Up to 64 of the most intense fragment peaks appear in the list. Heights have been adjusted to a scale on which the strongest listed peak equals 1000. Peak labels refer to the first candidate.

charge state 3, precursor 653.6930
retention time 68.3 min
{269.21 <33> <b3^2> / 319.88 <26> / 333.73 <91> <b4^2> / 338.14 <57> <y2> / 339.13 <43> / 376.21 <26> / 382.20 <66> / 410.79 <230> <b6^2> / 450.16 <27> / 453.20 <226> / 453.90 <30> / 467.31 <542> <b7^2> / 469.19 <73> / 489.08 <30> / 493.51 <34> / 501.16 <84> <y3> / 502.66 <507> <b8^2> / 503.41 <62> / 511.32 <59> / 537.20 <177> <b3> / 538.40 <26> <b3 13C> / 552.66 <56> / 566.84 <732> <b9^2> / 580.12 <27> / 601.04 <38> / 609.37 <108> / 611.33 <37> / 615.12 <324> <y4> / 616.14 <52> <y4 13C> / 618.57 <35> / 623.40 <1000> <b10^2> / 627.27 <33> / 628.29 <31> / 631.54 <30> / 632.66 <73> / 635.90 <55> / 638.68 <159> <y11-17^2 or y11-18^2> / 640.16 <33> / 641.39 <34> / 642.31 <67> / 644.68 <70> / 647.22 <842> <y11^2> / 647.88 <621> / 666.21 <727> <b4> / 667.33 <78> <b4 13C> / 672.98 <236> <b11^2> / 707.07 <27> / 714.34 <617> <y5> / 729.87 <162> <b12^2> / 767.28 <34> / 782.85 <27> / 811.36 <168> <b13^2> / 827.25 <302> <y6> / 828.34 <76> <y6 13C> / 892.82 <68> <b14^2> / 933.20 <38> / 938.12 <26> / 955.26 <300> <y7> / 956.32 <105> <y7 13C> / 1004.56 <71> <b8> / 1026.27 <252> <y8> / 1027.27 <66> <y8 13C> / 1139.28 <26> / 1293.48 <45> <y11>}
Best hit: [+229.1629]-LGHEPGLAQLVNYYR
Assignment confidence: very high, 99%
Modified residues: a TMT 6/10/11-plex tag on the N-terminus | Formula: C87[13C]4H140N23[15N]O24 | Precursor mass error: -0.3 ppm | Bonds covered: 11 of 14 | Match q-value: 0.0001 | Measured neutral mass: 1958.057 Da

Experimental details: The sample under study is from Mus musculus. Cleaved with trypsin. The fragments were produced by CID. Low-resolution MS/MS; allow 0.5 m/z on fragment masses.